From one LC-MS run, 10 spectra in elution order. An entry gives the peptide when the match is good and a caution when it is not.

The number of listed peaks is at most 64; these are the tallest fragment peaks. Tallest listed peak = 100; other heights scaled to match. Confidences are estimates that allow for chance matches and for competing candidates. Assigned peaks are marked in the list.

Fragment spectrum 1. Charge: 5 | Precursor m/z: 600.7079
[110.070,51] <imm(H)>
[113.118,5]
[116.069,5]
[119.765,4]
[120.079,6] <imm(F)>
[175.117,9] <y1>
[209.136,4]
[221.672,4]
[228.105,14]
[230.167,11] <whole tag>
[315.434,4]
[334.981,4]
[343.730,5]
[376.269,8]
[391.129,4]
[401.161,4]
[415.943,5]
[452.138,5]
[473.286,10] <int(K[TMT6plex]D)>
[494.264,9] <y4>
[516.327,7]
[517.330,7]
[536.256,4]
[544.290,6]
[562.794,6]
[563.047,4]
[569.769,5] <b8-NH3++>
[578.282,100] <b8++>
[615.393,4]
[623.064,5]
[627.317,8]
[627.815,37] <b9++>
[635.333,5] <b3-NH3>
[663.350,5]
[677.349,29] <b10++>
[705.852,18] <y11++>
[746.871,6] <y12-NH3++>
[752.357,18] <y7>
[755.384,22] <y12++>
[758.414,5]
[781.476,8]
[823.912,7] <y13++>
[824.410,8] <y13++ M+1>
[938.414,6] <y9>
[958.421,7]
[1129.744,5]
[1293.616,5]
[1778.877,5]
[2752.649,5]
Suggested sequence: [TMT6plex]-ERHPGSFDVVHVK[TMT6plex]DAN[Deamidated]GNSFATR
Reliability: highly likely
Explained intensity: 68%

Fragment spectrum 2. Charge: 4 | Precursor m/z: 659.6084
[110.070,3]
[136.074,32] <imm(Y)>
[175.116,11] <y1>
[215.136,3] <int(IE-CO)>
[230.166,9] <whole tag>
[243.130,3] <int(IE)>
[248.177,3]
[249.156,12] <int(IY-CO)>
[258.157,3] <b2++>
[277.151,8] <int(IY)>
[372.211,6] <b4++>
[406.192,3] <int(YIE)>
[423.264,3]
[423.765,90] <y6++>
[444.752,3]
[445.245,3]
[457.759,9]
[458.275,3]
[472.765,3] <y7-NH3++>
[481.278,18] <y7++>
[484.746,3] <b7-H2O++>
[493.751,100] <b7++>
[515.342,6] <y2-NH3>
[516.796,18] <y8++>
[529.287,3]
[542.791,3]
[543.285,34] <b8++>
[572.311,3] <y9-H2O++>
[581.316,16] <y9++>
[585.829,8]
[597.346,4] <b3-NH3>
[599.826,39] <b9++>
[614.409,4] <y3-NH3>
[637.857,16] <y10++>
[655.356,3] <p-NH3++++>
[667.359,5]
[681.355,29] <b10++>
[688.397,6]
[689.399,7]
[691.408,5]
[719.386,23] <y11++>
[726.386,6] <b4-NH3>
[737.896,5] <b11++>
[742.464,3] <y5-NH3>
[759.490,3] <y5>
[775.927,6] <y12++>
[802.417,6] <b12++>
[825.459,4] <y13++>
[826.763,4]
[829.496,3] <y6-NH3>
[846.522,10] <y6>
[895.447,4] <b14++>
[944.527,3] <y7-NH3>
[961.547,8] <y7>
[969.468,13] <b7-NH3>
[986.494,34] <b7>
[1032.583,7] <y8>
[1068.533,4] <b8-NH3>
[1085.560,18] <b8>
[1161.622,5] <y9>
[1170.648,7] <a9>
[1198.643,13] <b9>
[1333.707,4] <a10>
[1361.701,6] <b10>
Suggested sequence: [TMT6plex]-ERVEAGDVIYIEAN[Deamidated]SGAVK[TMT6plex]R
Reliability: almost certain
Explained intensity: 91%

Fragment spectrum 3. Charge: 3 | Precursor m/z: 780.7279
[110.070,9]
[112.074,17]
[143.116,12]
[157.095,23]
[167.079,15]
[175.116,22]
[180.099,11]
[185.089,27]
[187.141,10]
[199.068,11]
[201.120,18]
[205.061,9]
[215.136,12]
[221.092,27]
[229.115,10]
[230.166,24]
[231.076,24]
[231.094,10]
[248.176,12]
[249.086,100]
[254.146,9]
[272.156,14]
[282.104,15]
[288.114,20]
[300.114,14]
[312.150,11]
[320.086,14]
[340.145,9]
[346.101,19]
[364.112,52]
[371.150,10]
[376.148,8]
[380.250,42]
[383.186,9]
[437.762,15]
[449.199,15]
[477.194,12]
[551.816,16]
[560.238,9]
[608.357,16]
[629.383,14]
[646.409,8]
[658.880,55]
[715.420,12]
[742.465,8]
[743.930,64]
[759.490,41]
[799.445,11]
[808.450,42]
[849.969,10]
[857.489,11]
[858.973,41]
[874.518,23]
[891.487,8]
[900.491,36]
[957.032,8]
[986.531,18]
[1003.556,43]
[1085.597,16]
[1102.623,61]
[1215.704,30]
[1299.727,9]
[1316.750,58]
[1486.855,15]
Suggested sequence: none found

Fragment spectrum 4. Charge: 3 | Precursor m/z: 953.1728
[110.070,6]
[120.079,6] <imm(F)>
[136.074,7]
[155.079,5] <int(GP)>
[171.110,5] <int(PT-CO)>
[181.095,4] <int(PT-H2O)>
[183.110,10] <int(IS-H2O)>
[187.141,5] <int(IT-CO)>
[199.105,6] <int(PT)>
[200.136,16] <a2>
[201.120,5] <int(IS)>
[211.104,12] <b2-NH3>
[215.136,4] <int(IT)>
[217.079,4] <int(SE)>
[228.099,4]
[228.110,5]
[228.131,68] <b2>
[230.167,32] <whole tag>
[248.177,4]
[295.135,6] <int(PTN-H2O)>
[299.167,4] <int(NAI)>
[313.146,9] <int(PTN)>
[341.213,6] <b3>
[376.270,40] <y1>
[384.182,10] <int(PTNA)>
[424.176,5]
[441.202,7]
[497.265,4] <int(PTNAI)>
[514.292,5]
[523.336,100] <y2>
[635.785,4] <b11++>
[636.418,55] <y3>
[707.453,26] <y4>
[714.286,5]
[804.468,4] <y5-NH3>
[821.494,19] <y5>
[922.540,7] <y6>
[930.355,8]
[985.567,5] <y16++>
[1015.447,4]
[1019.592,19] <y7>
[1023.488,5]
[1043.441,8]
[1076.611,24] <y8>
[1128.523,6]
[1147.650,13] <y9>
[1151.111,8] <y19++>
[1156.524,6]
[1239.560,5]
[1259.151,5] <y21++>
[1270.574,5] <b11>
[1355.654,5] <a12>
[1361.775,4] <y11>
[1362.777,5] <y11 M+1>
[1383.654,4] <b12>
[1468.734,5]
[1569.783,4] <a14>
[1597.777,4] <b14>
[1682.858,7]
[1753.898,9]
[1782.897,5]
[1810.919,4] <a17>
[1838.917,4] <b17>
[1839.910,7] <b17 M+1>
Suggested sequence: INISEGNC[Carbamidomethyl]PERIITLAGPTNAIFK[TMT6plex]
Reliability: almost certain
Explained intensity: 84%

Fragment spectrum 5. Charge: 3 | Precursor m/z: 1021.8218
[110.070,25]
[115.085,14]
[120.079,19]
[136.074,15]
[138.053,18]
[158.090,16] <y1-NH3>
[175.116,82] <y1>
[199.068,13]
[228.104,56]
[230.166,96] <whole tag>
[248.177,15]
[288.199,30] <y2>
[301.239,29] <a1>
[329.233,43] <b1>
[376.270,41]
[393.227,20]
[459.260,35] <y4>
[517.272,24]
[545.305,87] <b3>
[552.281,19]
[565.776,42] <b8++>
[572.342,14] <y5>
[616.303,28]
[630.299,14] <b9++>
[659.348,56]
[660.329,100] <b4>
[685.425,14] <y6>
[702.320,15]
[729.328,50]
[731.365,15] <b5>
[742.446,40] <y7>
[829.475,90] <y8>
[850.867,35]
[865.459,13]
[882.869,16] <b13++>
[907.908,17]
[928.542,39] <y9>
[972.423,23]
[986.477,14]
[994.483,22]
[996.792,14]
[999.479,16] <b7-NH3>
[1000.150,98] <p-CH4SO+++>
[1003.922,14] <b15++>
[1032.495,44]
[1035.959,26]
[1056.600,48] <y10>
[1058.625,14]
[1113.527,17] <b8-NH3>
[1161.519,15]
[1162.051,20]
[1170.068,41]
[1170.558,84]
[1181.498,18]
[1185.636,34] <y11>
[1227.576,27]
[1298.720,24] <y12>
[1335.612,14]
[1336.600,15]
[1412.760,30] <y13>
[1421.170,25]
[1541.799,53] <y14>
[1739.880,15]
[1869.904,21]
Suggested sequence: [TMT6plex]-VTN[Deamidated]DARENEM[Oxidation]DENLEQVSGIIGNLR at M+1
Reliability: highly likely
Explained intensity: 55%

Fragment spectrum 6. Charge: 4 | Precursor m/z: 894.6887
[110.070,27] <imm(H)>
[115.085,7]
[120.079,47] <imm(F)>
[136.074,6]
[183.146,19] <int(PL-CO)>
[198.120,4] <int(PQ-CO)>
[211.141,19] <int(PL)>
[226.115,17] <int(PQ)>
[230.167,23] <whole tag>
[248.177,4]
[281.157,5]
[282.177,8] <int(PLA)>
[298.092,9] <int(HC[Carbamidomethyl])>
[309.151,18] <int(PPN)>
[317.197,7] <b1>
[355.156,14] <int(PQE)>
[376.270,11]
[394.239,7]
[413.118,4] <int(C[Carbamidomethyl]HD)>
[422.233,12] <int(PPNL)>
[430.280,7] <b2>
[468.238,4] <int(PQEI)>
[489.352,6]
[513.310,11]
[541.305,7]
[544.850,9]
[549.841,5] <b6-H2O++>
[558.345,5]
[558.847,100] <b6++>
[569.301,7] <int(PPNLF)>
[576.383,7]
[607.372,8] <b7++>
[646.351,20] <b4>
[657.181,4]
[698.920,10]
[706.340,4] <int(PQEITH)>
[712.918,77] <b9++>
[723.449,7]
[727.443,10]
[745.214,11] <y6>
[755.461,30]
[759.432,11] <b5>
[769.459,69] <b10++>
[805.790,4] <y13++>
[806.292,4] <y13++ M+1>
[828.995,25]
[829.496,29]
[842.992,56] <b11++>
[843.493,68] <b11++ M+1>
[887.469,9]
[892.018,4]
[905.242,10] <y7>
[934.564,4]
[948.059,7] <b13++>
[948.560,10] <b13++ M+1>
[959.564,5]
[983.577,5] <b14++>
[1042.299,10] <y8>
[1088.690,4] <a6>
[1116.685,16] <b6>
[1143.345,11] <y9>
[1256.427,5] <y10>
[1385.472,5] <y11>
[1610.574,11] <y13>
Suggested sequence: [TMT6plex]-SISEIK[TMT6plex]PPNLFPLAPQEITHC[Carbamidomethyl]HDEDDD
Reliability: almost certain
Explained intensity: 78%
Specificity: one end was not made by the enzyme

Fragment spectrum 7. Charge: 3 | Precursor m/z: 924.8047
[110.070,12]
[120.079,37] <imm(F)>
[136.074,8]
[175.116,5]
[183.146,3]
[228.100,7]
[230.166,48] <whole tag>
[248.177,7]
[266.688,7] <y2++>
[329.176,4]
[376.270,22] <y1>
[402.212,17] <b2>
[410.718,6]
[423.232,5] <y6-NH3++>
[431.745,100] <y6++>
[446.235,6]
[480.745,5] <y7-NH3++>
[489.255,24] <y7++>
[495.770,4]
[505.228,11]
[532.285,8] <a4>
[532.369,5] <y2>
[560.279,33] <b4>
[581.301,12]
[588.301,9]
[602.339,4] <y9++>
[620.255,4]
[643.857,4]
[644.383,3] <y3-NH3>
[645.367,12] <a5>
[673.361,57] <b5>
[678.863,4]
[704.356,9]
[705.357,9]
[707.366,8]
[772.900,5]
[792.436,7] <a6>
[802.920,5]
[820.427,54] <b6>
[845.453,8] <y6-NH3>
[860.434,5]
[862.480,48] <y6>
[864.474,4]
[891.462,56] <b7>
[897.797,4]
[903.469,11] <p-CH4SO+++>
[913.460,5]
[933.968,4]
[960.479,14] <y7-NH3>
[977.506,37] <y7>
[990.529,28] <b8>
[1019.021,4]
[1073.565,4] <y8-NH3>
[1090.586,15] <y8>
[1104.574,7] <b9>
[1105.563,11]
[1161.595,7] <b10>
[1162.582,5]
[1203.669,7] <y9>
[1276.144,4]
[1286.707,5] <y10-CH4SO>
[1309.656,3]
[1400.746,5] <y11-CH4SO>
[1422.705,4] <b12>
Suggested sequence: [TMT6plex]-GDSALFAVNGFNM[Oxidation]LIN[Deamidated]GGSERK[TMT6plex]
Reliability: almost certain
Explained intensity: 79%

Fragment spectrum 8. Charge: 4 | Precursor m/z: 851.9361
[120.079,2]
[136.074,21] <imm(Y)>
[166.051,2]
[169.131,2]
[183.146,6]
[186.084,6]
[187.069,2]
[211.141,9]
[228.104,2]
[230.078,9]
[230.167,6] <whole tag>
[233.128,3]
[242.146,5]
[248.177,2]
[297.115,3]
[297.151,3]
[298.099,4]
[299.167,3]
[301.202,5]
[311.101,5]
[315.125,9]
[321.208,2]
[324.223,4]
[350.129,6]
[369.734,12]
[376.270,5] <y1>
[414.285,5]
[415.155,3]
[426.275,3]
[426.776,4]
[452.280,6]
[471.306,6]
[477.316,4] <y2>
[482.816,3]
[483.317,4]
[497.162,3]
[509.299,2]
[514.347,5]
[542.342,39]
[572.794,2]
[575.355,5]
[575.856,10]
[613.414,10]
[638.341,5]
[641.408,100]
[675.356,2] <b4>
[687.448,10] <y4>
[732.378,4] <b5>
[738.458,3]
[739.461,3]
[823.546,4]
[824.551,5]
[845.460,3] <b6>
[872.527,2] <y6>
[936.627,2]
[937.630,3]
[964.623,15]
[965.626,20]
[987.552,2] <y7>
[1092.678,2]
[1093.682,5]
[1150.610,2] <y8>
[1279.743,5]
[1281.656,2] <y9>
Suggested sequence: [TMT6plex]-M[Oxidation]GQLGLGNQTDAVPSPAQIMYN[Deamidated]GQPITK[TMT6plex]
Reliability: highly likely
Explained intensity: 14%

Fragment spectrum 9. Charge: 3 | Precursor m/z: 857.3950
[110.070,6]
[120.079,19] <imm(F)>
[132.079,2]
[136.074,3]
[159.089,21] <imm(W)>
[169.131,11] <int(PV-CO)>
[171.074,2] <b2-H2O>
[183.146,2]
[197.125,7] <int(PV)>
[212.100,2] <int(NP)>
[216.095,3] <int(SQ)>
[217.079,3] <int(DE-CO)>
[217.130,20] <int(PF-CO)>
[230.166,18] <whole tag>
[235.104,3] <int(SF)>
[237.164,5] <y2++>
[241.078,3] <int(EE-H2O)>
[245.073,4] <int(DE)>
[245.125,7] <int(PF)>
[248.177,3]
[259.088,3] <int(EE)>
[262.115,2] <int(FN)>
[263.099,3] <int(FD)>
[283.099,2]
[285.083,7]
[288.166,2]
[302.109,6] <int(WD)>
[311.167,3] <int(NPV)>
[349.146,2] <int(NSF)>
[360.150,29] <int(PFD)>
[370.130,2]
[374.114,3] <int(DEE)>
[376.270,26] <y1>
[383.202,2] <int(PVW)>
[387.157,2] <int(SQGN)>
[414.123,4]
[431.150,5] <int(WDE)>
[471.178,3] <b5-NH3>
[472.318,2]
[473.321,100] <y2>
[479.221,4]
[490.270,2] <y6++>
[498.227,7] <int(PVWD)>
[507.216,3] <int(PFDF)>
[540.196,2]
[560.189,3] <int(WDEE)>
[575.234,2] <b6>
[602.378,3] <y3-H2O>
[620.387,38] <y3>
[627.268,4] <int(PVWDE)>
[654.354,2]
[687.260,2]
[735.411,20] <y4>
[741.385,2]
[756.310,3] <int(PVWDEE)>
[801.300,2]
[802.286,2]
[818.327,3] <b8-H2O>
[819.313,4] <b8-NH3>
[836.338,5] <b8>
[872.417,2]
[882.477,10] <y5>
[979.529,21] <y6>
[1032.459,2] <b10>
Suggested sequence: TSQGNSFNPVWDEEPFDFPK[TMT6plex]
Reliability: highly likely
Explained intensity: 90%

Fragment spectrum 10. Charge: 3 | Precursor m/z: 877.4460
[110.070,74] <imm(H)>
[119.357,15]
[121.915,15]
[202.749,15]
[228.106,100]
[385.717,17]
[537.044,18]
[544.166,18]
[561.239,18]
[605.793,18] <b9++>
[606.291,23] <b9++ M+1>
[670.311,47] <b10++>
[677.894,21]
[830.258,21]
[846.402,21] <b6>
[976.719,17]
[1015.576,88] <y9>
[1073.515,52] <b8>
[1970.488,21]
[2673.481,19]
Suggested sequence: [TMT6plex]-IAN[Deamidated]DN[Deamidated]SLNHEYLPILGLAEFR
Reliability: more likely than not
Not ruled out: [TMT6plex]-IANDN[Deamidated]SLN[Deamidated]HEYLPILGLAEFR, less likely; [TMT6plex]-IAN[Deamidated]DNSLN[Deamidated]HEYLPILGLAEFR, less likely
The site of the modification is ambiguous.

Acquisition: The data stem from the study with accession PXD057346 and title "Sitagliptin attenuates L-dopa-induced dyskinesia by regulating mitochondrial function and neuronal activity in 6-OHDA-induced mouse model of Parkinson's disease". The sample originates from Mus musculus. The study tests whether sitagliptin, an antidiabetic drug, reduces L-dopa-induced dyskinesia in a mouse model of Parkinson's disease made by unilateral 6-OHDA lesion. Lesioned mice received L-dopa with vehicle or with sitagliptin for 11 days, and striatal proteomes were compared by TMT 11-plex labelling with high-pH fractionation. For digestion, trypsin was used. MS instrument: Orbitrap Exploris 240 | fragmentation: HCD.